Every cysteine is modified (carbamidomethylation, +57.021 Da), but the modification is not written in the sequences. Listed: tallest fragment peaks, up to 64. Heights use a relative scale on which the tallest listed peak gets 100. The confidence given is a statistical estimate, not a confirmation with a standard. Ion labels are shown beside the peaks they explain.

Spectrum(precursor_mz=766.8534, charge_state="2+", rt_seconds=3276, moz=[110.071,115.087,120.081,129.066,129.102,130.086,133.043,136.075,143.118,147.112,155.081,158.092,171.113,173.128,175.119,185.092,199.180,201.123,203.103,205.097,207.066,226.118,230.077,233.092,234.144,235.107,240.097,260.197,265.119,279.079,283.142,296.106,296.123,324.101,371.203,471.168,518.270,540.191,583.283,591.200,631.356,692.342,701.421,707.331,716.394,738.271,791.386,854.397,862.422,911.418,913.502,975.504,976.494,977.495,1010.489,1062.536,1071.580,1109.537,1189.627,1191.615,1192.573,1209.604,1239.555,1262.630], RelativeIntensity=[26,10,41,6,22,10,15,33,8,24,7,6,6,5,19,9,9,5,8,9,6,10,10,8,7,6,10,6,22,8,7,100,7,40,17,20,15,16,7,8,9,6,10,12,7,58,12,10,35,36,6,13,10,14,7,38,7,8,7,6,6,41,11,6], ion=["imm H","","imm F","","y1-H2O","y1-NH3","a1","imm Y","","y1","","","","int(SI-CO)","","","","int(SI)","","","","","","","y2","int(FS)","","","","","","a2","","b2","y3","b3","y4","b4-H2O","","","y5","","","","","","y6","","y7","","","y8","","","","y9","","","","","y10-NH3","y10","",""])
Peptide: CYFSIACLFHSK - 99%
PTMs: only the fixed ones
Monoisotopic mass: 1531.6952 Da
Precursor error: -1.9 ppm
Explained intensity: 57%
Cleavages seen: 10 of 11
Neutral mass: 1531.692 Da
Residues the ladder does not order: C1-Y2

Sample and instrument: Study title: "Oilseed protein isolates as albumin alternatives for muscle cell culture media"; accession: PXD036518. Experimental condition: organism: Brassica napus; material: rapeseed protein isolate; extract: alkaline extraction, acid precipitation, soluble at pH 7.2, ultrafiltration 3 kDa. For digestion, trypsin was used. The peptide ions were fragmented by HCD; the mass spectrometer was Orbitrap Exploris 480.